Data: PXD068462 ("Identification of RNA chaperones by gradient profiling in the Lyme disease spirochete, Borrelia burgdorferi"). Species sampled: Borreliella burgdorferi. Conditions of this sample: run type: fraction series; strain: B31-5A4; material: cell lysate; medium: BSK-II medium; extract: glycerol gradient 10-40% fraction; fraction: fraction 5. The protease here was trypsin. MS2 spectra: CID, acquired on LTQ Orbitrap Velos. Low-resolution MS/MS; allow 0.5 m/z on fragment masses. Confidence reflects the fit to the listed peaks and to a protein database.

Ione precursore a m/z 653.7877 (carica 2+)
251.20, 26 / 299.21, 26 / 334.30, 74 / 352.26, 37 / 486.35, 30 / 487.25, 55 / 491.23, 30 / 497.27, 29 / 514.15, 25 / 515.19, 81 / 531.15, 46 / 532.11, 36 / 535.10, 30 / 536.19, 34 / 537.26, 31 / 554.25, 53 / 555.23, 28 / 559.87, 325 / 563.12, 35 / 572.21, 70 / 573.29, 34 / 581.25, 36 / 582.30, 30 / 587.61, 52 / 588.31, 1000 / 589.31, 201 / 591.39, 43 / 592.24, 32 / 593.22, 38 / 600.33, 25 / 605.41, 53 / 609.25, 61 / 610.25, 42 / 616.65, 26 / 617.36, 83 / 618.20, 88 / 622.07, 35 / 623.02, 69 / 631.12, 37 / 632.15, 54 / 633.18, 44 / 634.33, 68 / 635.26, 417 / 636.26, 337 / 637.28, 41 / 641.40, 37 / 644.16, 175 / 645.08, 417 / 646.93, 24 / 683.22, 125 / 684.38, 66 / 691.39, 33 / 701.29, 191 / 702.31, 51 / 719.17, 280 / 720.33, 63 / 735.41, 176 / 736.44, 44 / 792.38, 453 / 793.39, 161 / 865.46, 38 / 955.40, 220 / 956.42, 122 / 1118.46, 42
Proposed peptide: STYYGFPSNDR
How sure: 99%
Molecular formula: C58H79N15O20
Error: -1.3 ppm
Matched intensity: 61%
Bond coverage: 6 of 10
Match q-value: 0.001
Measured neutral mass: 1305.561 Da
Order not shown by the fragments: S1-T2, S8-R11
Labelled peaks:
  352.26 b3
  487.25 a4
  491.23 y4
  497.27 b4-H2O
  515.19 b4
  554.25 b5-H2O
  559.87 y9^2
  572.21 b5
  573.29 b5 isotope
  588.31 y5
  589.31 y5 isotope
  645.08 p-H2O^2
  701.29 b6-H2O
  702.31 b6-H2O isotope
  719.17 b6
  720.33 b6 isotope
  735.41 y6
  736.44 y6 isotope
  792.38 y7
  793.39 y7 isotope
  955.40 y8
  956.42 y8 isotope
  1118.46 y9